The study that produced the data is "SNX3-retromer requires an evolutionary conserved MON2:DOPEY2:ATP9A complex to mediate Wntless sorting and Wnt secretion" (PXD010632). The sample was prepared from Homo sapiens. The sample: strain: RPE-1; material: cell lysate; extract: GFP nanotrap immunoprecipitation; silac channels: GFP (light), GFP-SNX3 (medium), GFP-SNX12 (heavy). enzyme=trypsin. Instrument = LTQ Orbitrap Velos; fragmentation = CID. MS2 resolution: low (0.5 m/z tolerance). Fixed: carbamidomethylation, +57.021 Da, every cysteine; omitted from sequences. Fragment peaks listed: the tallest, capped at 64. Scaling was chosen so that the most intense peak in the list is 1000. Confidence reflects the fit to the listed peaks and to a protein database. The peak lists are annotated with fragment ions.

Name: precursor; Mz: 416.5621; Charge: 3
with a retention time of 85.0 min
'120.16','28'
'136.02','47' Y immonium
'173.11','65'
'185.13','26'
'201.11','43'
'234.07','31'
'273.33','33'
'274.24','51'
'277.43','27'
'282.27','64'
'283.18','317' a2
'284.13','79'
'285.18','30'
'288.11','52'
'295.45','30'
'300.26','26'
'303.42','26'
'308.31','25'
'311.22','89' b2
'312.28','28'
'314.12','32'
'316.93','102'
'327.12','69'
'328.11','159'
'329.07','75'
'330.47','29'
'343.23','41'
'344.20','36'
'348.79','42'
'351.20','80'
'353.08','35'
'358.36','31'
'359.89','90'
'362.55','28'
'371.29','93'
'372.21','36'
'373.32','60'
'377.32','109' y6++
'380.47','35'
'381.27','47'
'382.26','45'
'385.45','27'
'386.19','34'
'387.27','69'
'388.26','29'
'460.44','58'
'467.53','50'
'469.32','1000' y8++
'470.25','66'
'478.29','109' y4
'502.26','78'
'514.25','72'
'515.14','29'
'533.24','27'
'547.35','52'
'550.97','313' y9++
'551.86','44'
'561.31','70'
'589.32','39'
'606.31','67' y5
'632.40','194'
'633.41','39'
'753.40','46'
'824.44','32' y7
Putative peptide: FYLAFQSVHK[+8.0142]
Probability: 0.99
Other contenders: nothing close
Mods: a heavy SILAC label on K10; Theoretical neutral mass: 1246.6590 Da; Cleavages seen: 6 of 9; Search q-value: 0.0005; Measured neutral mass: 1246.664 Da